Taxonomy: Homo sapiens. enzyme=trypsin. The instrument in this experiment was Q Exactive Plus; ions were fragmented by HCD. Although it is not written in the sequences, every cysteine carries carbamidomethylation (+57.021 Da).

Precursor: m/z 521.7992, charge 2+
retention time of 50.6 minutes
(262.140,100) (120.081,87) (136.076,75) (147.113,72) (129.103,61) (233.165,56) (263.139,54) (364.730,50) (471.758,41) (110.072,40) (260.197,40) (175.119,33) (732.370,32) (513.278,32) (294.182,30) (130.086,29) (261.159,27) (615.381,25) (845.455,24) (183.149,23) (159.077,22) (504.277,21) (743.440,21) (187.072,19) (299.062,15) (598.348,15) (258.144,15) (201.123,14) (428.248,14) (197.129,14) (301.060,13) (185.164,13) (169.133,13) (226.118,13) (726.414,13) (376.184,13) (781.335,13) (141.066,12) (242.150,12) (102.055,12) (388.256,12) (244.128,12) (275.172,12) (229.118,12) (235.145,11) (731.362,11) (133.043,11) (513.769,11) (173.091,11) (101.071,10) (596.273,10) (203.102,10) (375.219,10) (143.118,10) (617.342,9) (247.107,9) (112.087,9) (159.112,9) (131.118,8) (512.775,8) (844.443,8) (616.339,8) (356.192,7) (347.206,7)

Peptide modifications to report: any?
Nope.

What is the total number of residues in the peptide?
9 residues in total.

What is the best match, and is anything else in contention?
GEIQNILQK (99%)

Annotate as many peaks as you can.
imm(Q) 101.071; imm(E) 102.055; y1-H2O 129.103; y1-NH3 130.086; y1 147.113; a2 159.077; b2 187.072; y2-NH3 258.144; y2 275.172; y3 388.256; y5 615.381; y6-NH3 726.414; y6 743.440

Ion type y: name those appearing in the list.
y1, y2, y3, y5 and y6.

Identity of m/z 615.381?
mz=615.381; ion=y5; description=the last 5 residues (NILQK), charge 1+

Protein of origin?
Plasma kallikrein (KLKB1, P03952), residues 529 to 537.